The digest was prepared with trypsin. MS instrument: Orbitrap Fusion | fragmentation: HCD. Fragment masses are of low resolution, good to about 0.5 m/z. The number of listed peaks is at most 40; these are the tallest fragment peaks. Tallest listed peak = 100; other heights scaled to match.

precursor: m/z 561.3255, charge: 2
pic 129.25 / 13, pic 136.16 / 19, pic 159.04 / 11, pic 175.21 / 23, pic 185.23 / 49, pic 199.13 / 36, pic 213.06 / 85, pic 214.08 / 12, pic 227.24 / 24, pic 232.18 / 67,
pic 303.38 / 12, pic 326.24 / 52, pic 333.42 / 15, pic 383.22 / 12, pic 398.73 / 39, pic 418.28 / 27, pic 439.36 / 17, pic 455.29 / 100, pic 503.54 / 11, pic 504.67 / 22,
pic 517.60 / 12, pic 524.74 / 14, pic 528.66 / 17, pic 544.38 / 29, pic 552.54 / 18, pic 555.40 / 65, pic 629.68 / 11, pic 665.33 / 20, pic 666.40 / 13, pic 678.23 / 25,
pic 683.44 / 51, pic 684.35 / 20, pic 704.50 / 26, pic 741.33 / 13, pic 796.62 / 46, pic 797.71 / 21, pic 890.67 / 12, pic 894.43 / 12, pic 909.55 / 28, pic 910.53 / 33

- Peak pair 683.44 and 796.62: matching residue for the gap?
  The step is 113.18; leucine or isoleucine (L/I) has residue mass 113.08 and matches it.

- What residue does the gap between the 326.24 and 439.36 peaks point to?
  With a residue mass of 113.08, leucine or isoleucine (L/I) matches the gap of 113.12.

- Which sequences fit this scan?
    LVLLQHADGR, 99%

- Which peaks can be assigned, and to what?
  175.21: y1, 185.23: a2, 213.06: b2, 232.18: y2, 326.24: b3, 398.73: y7^2, 418.28: y4, 439.36: b4, 455.29: y8^2, 552.54: p-H2O^2, 555.40: y5, 665.33: y6-H2O, 683.44: y6, 684.35: y6 M+1, 704.50: b6, 796.62: y7, 797.71: y7 M+1, 890.67: b8, 909.55: y8

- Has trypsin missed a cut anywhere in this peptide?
  None present.

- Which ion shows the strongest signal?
  Peak m/z 455.29 -> y8^2: the last 8 residues (LLQHADGR), charge 2+.